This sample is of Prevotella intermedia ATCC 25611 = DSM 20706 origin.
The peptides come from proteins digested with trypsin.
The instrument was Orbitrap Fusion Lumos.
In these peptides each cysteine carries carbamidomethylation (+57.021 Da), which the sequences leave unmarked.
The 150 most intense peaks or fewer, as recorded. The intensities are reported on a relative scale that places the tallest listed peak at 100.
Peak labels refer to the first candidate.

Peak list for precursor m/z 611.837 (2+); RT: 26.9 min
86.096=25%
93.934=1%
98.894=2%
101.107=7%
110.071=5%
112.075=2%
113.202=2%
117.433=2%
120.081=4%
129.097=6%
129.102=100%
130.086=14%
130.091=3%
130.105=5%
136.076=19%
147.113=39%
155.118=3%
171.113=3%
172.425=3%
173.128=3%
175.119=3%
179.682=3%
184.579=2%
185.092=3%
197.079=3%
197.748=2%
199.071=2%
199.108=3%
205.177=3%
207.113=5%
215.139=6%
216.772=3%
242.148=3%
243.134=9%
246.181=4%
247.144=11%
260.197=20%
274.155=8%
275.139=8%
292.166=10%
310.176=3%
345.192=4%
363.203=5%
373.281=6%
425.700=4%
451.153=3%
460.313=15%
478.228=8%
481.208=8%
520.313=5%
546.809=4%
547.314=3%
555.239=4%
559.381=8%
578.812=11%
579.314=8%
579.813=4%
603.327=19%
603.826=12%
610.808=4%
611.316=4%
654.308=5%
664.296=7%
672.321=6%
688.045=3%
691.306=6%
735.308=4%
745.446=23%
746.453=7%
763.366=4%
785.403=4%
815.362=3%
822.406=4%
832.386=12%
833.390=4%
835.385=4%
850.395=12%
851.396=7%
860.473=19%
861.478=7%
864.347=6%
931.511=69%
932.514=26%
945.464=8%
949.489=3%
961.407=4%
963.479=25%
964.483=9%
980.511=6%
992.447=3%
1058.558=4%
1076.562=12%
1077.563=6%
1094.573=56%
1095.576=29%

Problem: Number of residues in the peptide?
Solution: Length: 11 residues.

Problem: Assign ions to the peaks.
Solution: y1+ at 147.11, y2+ at 260.20, y3+ at 373.28, y4+ at 460.31, y5+ at 559.38, y7+ at 745.45, y8+ at 860.47, y9+ at 931.51, y10+ at 1094.57, b2+ at 292.17, b3+ at 363.20, b4+ at 478.23, b6+ at 664.30, b7+ at 763.37, b8+ at 850.40, b8++ at 425.70, b9+ at 963.48, b10+ at 1076.56, y1-H2O+ at 129.10, y1-NH3+ at 130.09, b2-H2O+ at 274.16, b2-NH3+ at 275.14, b3-H2O+ at 345.19, b8-H2O+ at 832.39, b9-H2O+ at 945.46, b10-H2O+ at 1058.56, a1+ at 101.11, p-NH3++ at 603.33, immonium L/I at 86.10, immonium Y at 136.08, y1-H2O+ isotope at 130.11, p-NH3++ isotope at 603.83, y7+ isotope at 746.45, b8-H2O+ isotope at 833.39, b8+ isotope at 851.40, y8+ isotope at 861.48, y9+ isotope at 932.51, b9+ isotope at 964.48, b10+ isotope at 1077.56, y10+ isotope at 1095.58

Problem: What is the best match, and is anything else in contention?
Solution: KYADGEVSLIK (high)

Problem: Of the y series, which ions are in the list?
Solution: y1, y2, y3, y4, y5, y7, y8, y9 and y10.